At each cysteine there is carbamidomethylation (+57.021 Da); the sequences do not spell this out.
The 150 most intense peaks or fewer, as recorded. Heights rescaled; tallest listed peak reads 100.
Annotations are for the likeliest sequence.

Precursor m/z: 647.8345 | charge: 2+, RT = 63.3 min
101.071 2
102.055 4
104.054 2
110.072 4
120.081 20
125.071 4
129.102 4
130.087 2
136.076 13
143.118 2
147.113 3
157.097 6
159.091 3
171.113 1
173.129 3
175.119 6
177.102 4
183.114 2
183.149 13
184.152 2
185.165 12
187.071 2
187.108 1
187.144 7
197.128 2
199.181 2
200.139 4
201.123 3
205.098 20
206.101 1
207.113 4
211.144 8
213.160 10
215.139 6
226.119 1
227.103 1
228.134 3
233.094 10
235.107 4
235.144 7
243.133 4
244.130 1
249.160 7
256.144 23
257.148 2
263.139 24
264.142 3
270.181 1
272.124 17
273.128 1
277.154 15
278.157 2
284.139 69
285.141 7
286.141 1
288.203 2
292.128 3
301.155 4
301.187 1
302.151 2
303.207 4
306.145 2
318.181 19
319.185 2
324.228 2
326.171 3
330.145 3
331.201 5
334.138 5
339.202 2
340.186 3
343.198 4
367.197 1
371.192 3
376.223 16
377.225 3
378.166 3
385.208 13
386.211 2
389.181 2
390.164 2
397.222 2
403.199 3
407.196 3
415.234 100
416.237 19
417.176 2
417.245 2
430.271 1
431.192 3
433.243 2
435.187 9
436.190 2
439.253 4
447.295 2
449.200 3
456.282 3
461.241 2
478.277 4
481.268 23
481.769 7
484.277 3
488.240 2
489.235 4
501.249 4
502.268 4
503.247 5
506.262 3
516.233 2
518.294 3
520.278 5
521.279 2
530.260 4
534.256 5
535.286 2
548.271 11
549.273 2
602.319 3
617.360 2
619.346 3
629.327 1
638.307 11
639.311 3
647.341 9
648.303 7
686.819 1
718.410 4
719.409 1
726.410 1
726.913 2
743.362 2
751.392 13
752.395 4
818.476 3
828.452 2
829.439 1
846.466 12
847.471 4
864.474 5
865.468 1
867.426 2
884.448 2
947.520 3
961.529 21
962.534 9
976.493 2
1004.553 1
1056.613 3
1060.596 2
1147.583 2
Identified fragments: 481.27 -> y8++; 961.53 -> y8; 205.10 -> b2; 120.08 -> imm. F; 751.39 -> y6; 638.31 -> y5; 962.53 -> y8 M+1; 481.77 -> y8++ M+1; 175.12 -> y1; 864.47 -> y7; 334.14 -> b3; 478.28 -> y4; 102.06 -> imm. E; 752.40 -> y6 M+1; 177.10 -> a2; 639.31 -> y5 M+1; 431.19 -> b4; 403.20 -> a4; 1147.58 -> y10; 306.15 -> a3; 206.10 -> b2 M+1
Putative peptide: FGEPLLCGFVR
Assignment confidence: secure, 99%
Modified residues: only the fixed ones | Chemical formula: C60H91N15O15S | Calculated mass: 1293.6540 Da | Share of listed intensity explained: 19% | From protein: Phosphoribosylformylglycinamidine synthase (PSYICH_LOCUS4758, A0A9P0CKA6) | Location: 123-133 | Organism: Psylliodes chrysocephalus | Measured neutral mass: 1293.654 Da | Residues the ladder does not order: G8-V10

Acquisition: Species of origin: Psylliodes chrysocephalus. The sample: material: whole body, adult females (pool of 4). The proteins underwent trypsin digestion. Tandem mass spectra were obtained on Q Exactive by means of HCD fragmentation.